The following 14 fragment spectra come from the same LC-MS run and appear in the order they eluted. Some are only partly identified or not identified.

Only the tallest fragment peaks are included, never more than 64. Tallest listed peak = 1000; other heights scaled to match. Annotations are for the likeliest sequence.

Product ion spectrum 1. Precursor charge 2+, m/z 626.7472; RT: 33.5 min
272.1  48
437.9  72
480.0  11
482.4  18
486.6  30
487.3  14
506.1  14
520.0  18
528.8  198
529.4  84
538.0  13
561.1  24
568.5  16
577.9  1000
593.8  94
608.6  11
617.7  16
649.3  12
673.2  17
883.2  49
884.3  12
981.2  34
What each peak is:
ion	m/z
y2 +PR	272.1
y7++	486.6
b7	981.2
y7-H3PO4++	437.9
b4-H3PO4	506.1
b5-H3PO4	673.2
b7-H3PO4	883.2
precursor-H3PO4++	577.9
b7-H3PO4 isotope	884.3
First choice: S(ph)LS(ph)RS(ph)PLPR
Estimated confidence: 95%
Alternatives: none close
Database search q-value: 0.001
Source protein: Cyclin-dependent kinase 12 (Cdk12, Q3TNY6)
Order taken from the database: S1-L2, S3-L7, P8-R9

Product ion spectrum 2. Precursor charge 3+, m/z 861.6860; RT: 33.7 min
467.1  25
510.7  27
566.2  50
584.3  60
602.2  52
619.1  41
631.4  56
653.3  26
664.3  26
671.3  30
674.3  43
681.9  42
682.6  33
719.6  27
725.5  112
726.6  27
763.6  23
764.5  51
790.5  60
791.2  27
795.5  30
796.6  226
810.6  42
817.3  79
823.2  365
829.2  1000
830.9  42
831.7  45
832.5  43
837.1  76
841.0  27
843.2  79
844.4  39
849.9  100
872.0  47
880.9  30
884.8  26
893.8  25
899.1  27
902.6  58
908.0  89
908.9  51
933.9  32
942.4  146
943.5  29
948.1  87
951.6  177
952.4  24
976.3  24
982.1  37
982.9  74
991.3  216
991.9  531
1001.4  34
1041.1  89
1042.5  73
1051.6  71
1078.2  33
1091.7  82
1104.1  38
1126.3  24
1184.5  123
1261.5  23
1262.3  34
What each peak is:
ion	m/z
y7	725.5
y14++	830.9
y16++ +PG	908.0
y17++ +S(ph)	991.3
y18++ +V	1041.1
y19++ +T	1091.7
y21++ +DA	1184.5
b6	602.2
y10-H3PO4	1051.6
y17-H3PO4++	942.4
y19-H3PO4++	1042.5
b6-H2O	584.3
b7-H3PO4	671.3
b16-H3PO4++	880.9
precursor-H3PO4+++	829.2
y7 isotope	726.6
First choice: SQDATVS(ph)PGS(ph)EQSEKS(ph)PGPIVSR
Estimated confidence: 45%
Alternatives: SQDATVS(ph)PGSEQS(ph)EKS(ph)PGPIVSR [35%]; SQDATVS(ph)PGSEQSEKS(ph)PGPIVS(ph)R [5%]
Source protein: Zinc finger C3HC-type protein 1 (Zc3hc1, Q80YV2)

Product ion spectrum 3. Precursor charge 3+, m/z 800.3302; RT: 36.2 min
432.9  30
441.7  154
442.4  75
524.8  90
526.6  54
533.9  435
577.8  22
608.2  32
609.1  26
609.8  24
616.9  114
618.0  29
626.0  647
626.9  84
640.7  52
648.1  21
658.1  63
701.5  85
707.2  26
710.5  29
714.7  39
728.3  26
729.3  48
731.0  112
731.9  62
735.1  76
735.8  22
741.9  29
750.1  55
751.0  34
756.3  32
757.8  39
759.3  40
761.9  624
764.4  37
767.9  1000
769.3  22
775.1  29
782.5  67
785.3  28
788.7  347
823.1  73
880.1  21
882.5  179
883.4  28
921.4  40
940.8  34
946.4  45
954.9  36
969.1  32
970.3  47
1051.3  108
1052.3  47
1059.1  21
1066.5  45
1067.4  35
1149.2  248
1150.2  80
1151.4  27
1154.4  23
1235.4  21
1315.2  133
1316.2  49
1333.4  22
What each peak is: nothing assigned
First choice: none found

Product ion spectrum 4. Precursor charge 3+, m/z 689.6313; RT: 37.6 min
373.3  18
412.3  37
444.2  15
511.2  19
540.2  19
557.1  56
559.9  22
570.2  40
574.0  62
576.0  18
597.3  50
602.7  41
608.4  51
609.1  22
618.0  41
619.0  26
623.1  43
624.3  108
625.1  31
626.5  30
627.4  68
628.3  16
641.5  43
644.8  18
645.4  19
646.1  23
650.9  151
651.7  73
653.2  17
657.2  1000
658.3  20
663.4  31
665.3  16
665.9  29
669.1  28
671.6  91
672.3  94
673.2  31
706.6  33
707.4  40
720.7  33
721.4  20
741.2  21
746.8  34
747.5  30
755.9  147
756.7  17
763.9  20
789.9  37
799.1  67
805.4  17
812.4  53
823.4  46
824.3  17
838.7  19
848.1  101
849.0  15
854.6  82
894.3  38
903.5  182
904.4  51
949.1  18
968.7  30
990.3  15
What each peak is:
ion	m/z
y5	627.4
y7 +PV	823.4
y10++ +KQS(ph)	624.3
y11++ +P	672.3
y13++ +LS(ph)	812.4
b11++	671.6
b6-H3PO4	626.5
b10-H3PO4++	574.0
y14++ or b14++	848.1
precursor-H3PO4+++	657.2
y7 isotope	824.3
First choice: MLQALS(ph)PKQS(ph)PVSS(ph)PTR
Estimated confidence: 75%
Alternatives: MLQALS(ph)PKQS(ph)PVSSPT(ph)R [10%]; MLQALS(ph)PKQS(ph)PVS(ph)SPTR [5%]
Source protein: Choline-phosphate cytidylyltransferase B (Pcyt1b, Q811Q9)

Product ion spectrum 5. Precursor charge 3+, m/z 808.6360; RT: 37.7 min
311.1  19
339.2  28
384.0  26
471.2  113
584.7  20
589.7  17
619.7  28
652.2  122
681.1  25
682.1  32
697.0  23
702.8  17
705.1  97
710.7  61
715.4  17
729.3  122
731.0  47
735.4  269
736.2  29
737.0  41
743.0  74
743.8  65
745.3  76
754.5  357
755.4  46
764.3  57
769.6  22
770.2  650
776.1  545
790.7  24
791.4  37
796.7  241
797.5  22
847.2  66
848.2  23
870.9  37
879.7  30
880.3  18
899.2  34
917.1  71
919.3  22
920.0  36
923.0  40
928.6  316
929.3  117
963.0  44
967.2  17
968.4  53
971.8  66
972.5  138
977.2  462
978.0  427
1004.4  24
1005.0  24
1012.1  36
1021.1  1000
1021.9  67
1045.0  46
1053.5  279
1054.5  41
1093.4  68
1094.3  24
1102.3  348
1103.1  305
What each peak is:
ion	m/z
y13++	710.7
y14++ +S	754.5
y18++	977.2
y18+++	652.2
y19++ +S	1021.1
y20++ +Y	1102.3
y20+++	735.4
b4	471.2
b18++	963.0
y14-H3PO4++	705.1
y20-H3PO4++	1053.5
y18-H3PO4++ or y17++	928.6
precursor-H3PO4+++	776.1
First choice: GYYSPYSVSGSGS(ph)TAGS(ph)RTGS(ph)R
Estimated confidence: 40%
Alternatives: GYYSPYSVSGSGS(ph)TAGSRT(ph)GS(ph)R [35%]; GYYSPYSVSGSGSTAGS(ph)RT(ph)GS(ph)R [15%]
Source protein: Plectin (Plec, Q9QXS1)

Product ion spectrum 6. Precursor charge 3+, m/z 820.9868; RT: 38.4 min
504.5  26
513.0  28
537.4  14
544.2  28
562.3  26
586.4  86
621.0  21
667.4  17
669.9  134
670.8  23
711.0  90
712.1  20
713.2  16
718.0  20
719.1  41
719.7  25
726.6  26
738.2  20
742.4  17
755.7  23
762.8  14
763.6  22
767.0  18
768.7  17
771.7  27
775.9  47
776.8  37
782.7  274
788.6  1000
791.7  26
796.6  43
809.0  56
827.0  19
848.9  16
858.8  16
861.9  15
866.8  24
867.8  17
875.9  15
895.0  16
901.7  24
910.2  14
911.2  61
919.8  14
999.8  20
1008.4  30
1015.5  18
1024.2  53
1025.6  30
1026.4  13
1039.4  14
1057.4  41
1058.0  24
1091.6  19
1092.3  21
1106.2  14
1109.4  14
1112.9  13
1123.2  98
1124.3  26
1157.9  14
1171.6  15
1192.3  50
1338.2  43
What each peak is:
ion	m/z
y5	544.2
y6 +S(ph)	711.0
y10++	586.4
y11++ +S(ph)	669.9
y12++ +V	719.1
b6	738.2
b9 +GND	1024.2
b10 +V	1123.2
b10++	562.3
b11-H3PO4	1192.3
b13-H3PO4++	726.6
b18-H3PO4++	1008.4
precursor-H3PO4+++	788.6
y6 isotope	712.1
b10 isotope	1124.3
First choice: RSS(ph)PDDGNDVS(ph)PYSLS(ph)PVSNK
Estimated confidence: 70%
Alternatives: RS(ph)SPDDGNDVS(ph)PYSLS(ph)PVSNK [15%]
Source protein: Fizzy-related protein homolog (Fzr1, Q9R1K5)

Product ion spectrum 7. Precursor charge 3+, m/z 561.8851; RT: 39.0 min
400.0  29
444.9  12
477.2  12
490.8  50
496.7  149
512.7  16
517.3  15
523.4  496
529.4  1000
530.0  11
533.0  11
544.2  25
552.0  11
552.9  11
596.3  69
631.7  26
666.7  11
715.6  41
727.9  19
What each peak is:
ion	m/z
y7++	400.0
y10++ +S(ph)PE	596.3
y11++ +A	631.7
y12++ +S(ph)	715.6
precursor-H3PO4+++	529.4
First choice: S(ph)SS(ph)AS(ph)PELKDGLPR
Estimated confidence: 25%
Alternatives: SS(ph)S(ph)AS(ph)PELKDGLPR [25%]; S(ph)S(ph)SAS(ph)PELKDGLPR [15%]

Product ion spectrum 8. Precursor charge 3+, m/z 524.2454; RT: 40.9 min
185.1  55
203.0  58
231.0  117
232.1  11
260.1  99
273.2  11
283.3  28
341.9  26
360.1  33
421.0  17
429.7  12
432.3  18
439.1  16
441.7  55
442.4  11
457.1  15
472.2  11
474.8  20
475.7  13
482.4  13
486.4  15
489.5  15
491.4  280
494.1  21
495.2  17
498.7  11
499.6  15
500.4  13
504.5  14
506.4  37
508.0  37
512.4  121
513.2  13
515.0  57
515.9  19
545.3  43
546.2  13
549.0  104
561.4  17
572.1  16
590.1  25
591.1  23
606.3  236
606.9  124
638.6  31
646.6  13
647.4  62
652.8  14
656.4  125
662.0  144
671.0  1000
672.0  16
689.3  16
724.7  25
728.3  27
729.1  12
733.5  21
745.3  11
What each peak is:
ion	m/z
y2 +IK	260.1
y5 +IGD	545.3
y8++ +HVT	441.7
y9++ +V	491.4
y10++ +D	549.0
y11++ +D	606.3
y12++ +E	671.0
b2 +DD	231.0
b3 +E	360.1
b5 +DD	590.1
b12++	656.4
y12-H2O++	662.0
b12-H2O++	647.4
a2	203.0
y5 isotope	546.2
First choice: DDEDDVHVTIGDIK
Estimated confidence: 99%
Alternatives: none close
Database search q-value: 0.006
Source protein: Pre-mRNA 3'-end-processing factor FIP1 (Fip1l1, Q9D824)
Order taken from the database: H7-T9, I10-D12, I13-K14

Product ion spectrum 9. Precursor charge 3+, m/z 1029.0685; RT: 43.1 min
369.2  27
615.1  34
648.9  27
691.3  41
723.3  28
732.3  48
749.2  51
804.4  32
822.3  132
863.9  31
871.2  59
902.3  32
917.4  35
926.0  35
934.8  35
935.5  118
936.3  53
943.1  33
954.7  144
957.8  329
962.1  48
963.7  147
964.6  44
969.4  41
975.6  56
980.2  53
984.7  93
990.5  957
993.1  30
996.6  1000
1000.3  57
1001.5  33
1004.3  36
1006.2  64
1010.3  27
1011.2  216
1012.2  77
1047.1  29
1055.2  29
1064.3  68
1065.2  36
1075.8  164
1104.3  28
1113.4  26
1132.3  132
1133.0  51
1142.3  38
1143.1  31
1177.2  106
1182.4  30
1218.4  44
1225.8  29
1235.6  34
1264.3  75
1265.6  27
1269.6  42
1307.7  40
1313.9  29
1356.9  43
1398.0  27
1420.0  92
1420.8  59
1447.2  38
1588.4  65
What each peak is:
ion	m/z
y6	732.3
y9 +S(ph)DQ	1142.3
y10++ +S	615.1
y14++	871.2
y15++ +S(ph)	954.7
y16++ +I	1011.2
y17++ +E	1075.8
y18++ +I	1132.3
b7	723.3
b8 +V	822.3
b9 +I	935.5
b14	1588.4
b19++	1113.4
b20++ +Q	1177.2
b24++	1420.0
y16-H3PO4++	962.1
b9-H2O	917.4
b17-H2O++ or b17-NH3++	963.7
precursor-H3PO4+++	996.6
y9 isotope	1143.1
First choice: TPAEQPVVIEIS(ph)DES(ph)TSS(ph)DQDDQQAR
Estimated confidence: 30%
Alternatives: TPAEQPVVIEIS(ph)DEST(ph)SS(ph)DQDDQQAR [25%]; TPAEQPVVIEIS(ph)DESTS(ph)S(ph)DQDDQQAR [10%]; TPAEQPVVIEIS(ph)DES(ph)TS(ph)SDQDDQQAR [10%]

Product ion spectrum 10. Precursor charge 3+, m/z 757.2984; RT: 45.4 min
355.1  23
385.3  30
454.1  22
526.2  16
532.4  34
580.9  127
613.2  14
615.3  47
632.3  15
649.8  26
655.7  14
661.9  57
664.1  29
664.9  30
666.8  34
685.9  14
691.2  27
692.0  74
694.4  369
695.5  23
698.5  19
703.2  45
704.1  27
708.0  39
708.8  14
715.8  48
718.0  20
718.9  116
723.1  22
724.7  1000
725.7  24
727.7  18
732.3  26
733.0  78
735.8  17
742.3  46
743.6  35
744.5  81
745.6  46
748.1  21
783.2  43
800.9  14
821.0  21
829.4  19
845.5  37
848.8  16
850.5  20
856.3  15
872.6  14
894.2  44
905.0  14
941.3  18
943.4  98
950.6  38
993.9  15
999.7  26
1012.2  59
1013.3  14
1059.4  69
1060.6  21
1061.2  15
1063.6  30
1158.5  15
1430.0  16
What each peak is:
ion	m/z
y3 +LPR	385.3
y6 +PLM(ox)	742.3
y9 +PGS(ph)	1063.6
y10++ +P	580.9
y12++ +C(cam)S(ph)	744.5
b7	783.2
y11-H3PO4++	615.3
b8-H3PO4	845.5
b9-H3PO4	1012.2
b13-H3PO4++	715.8
b16-H3PO4++	894.2
b8 or b16++	943.4
precursor-H3PO4+++	724.7
b9-H3PO4 isotope	1013.3
First choice: RS(ph)SDSGLC(cam)S(ph)PPGS(ph)PLM(ox)LPR
Estimated confidence: 50%
Alternatives: RSS(ph)DSGLC(cam)S(ph)PPGS(ph)PLM(ox)LPR [40%]; RSSDS(ph)GLC(cam)S(ph)PPGS(ph)PLM(ox)LPR [5%]
Source protein: Mitogen-activated protein kinase kinase kinase 21 (Map3k21, Q8VDG6)

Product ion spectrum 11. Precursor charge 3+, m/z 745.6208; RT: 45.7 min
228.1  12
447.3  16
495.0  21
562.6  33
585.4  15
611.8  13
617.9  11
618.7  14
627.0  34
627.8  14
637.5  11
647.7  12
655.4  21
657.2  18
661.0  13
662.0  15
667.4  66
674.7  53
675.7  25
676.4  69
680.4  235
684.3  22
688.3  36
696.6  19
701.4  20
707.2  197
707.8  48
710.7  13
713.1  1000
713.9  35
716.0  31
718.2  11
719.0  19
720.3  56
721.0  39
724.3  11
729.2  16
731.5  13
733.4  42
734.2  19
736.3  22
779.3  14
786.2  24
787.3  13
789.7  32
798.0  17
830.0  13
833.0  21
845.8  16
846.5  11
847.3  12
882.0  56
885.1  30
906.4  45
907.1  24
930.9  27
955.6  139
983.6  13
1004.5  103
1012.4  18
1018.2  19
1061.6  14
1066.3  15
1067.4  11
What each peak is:
ion	m/z
y7	786.2
y12++	733.4
y13++ +L	789.7
y15++ +S(ph)D	930.9
y16++ +F	1004.5
y7-H3PO4	688.3
y11-H3PO4++	627.0
y12-H3PO4++	684.3
y15-H3PO4++	882.0
y16-H3PO4++	955.6
b11-H3PO4++	676.4
precursor-H3PO4+++	713.1
First choice: INFS(ph)DLDQRS(ph)IGS(ph)DSQGR
Estimated confidence: 90%
Alternatives: INFS(ph)DLDQRS(ph)IGSDS(ph)QGR [10%]
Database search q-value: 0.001
Source protein: Pericentriolar material 1 protein (Pcm1, Q9R0L6)
Order taken from the database: I1-N2, S4-D5, D7-I11, G12-R18

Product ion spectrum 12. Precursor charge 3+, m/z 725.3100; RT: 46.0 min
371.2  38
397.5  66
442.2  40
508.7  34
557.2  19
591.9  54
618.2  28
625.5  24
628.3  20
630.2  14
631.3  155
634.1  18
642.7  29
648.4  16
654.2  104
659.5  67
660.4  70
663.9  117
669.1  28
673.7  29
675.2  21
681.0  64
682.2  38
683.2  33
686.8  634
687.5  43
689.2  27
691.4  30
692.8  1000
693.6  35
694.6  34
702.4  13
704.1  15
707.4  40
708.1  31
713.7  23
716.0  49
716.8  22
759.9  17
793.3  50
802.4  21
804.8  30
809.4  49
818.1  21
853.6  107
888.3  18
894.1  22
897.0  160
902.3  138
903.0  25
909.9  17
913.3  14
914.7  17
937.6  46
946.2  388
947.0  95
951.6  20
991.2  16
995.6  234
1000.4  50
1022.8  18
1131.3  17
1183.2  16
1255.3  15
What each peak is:
ion	m/z
y4	442.2
y7 +PSS(ph)	793.3
y15++	902.3
y16++ +S	946.2
y17++ +V	995.6
y17+++	663.9
b4	371.2
b18++	1000.4
y14-H3PO4++	804.8
y16-H3PO4++	897.0
b11-H3PO4++	591.9
b15-H3PO4++	818.1
y17-H3PO4+++ or y16+++	631.3
y14++ or y15-H3PO4++	853.6
precursor-H3PO4+++	692.8
First choice: AIVSPFHS(ph)PPS(ph)TPSS(ph)PGIR
Estimated confidence: 55%
Alternatives: AIVSPFHS(ph)PPST(ph)PSS(ph)PGIR [30%]; AIVSPFHS(ph)PPS(ph)TPS(ph)SPGIR [10%]
Source protein: CapZ-interacting protein (Rcsd1, Q3UZA1)

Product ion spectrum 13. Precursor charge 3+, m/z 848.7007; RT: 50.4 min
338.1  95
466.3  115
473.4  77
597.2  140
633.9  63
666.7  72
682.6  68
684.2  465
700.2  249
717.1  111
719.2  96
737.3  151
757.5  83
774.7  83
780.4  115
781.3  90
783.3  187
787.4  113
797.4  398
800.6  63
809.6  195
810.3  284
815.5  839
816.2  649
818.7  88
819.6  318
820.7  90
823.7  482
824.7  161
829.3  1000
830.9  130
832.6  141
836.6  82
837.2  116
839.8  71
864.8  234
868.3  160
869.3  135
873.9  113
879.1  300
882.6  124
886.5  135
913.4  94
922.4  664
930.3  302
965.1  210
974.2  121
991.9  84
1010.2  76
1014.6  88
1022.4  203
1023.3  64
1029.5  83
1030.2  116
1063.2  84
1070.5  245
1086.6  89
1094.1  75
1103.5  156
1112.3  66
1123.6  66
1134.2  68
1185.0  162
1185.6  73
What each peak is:
ion	m/z
y2 +YR	338.1
y3 +Q	466.3
y4 +M	597.2
y5 +S	684.2
y6 +I	797.4
y9 +GSE	1070.5
y11++ +PV	633.9
y14++ +GS(ph)S(ph)	829.3
y15++ +V	879.1
y16++ +S	922.4
y18++ +SL	1022.4
y19++ +Q	1086.6
b7	700.2
b8 +S	787.4
b9 +V	886.5
b14++	737.3
b16++ +GS	809.6
b17++ +E	873.9
b18++ +I	930.3
b19++ +S	974.2
b21++ +MQ	1103.5
b22++ +Y	1185.0
y20-H3PO4++	1094.1
b17-H2O++	864.8
y12++ or b15-H3PO4++	717.1
y14-H3PO4++ or y6-NH3	780.4
precursor-H3PO4+++	815.5
First choice: NGSLQSLSVGS(ph)S(ph)PVGSEISMQYR selected as M+1
Estimated confidence: 98%
Alternatives: none close
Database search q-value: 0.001
Source protein: Protein AF-10 (Mllt10, O54826)
Order taken from the database: N1-L4, S6-L7, G10-S12, P13-V14, G15-S16

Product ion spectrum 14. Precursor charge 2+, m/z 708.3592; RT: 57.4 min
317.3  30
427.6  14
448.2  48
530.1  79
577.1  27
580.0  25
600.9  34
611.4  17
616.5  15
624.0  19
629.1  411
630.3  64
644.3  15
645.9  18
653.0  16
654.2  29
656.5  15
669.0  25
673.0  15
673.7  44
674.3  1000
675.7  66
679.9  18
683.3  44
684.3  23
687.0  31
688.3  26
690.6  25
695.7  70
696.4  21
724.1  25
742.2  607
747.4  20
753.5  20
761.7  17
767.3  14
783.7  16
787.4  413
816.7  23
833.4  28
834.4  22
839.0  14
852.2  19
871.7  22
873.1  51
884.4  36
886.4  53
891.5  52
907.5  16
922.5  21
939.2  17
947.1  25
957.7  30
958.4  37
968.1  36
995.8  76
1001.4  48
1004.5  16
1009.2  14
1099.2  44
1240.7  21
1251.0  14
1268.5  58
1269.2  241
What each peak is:
ion	m/z
y3 +GIK	317.3
y4 +M	448.2
y5 +E	577.1
y6 +P	674.3
y7 +L	787.4
y8 +V	886.4
y9 +D	1001.4
b4	530.1
b5 +V	629.1
b6 +L	742.2
b8 +PE	968.1
b9 +M	1099.2
b11 +GI	1269.2
b6-H2O	724.1
First choice: (carb)-LEEDVLPEMGIK
Estimated confidence: 90%
Alternatives: none close
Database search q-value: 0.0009
Source protein: Serine protease inhibitor A3K (Serpina3k, P07759)
Order taken from the database: L1-E3, G10-I11

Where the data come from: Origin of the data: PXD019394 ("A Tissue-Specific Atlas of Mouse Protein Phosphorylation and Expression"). The sample originates from Mus musculus. Experimental condition: run type: fraction series; material: testis; extract: phosphopeptides, SCX-IMAC enrichment; fraction: 2. The protease used was trypsin. Spectra from LTQ Orbitrap, fragmentation method CID. MS2 resolution: low (0.5 m/z tolerance).